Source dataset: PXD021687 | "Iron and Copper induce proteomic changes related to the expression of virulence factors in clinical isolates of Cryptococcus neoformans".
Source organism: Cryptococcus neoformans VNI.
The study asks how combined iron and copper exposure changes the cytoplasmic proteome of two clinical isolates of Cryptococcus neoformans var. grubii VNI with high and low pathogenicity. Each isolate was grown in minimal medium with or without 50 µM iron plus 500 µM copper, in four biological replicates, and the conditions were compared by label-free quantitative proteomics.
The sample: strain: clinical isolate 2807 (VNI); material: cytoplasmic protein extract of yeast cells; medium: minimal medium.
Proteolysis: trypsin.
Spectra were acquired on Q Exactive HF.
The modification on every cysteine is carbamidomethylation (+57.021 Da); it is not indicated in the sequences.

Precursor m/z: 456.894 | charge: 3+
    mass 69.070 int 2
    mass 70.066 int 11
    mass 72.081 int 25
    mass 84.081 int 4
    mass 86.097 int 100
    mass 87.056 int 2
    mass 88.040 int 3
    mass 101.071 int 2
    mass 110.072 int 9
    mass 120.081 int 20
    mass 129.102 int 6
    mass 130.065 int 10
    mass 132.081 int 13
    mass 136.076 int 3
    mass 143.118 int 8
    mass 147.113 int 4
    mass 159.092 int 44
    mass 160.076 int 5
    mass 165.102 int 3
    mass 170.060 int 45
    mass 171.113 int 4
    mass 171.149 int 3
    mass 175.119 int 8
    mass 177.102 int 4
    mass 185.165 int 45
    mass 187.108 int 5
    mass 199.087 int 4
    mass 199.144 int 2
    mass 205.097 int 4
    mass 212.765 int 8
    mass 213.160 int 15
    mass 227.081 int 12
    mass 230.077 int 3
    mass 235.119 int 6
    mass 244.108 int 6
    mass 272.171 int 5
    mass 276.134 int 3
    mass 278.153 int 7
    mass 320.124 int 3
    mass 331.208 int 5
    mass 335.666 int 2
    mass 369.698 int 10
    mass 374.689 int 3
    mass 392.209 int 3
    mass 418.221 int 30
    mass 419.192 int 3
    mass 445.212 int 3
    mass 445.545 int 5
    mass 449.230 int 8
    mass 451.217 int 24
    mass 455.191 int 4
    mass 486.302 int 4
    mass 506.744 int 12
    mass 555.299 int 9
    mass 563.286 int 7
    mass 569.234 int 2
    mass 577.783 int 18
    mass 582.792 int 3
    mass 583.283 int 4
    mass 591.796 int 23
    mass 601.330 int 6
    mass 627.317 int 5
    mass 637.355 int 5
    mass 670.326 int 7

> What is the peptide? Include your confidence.
WGLDNLDHSGVR
Confidence: high

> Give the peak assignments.
| m/z | ion |
|---|---|
| 175.119 | y1 |
| 331.208 | y3 |
| 555.299 | y5 |
| 278.153 | y5++ |
| 670.326 | y6 |
| 335.666 | y6++ |
| 392.209 | y7++ |
| 449.230 | y8++ |
| 506.744 | y9++ |
| 563.286 | y10++ |
| 591.796 | y11++ |
| 244.108 | b2 |
| 582.792 | y11-H2O++ |
| 583.283 | y11-NH3++ |
| 569.234 | b5-NH3 |
| 451.217 | precursor-NH3+++ |
| 143.118 | internal GL-CO |
| 171.113 | internal GL |
| 230.077 | internal DN |
| 72.081 | immonium V |
| 86.097 | immonium L/I |
| 87.056 | immonium N |
| 88.040 | immonium D |
| 110.072 | immonium H |
| 159.092 | immonium W |

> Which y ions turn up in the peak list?
y1, y3, y5, y6, y7, y8, y9, y10 and y11.

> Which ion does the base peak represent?
The peak at m/z 86.097 belongs to immonium L/I, i.e. the immonium ion of leucine or isoleucine.

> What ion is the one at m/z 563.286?
m/z: 563.286 | Ion: y10++ | Description: the last 10 residues (LDNLDHSGVR), charge 2+